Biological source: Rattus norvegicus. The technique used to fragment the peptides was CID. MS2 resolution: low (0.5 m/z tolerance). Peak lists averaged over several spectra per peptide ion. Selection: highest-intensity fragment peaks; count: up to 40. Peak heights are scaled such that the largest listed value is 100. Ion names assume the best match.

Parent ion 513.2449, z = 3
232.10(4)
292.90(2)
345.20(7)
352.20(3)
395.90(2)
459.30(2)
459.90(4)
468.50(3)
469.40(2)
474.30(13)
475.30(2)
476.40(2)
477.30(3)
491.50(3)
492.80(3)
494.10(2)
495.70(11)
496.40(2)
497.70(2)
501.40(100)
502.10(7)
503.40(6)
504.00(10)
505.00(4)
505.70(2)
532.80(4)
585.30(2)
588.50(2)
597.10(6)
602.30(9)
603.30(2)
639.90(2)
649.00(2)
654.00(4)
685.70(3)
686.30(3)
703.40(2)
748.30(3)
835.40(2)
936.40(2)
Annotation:
mz,ion
748.30,y7
835.40,y8
936.40,y9
504.00,y10++
532.80,y11++
474.30,b4
602.30,b6
703.40,b7
352.20,b7++
395.90,b8++
585.30,b6-NH3
345.20,a3
495.70,y10-NH3++ or y10-H2O++
475.30,b4 isotope
603.30,b6 isotope
Candidates, best first: {"ERSTGATSVNADSSR": 0.99}
PTMs: none | Molecular formula: C58H100N22O27 | Share of listed intensity explained: 30% | Bond coverage: 5 of 14 | Order taken from the database: E1-T4, V9-R15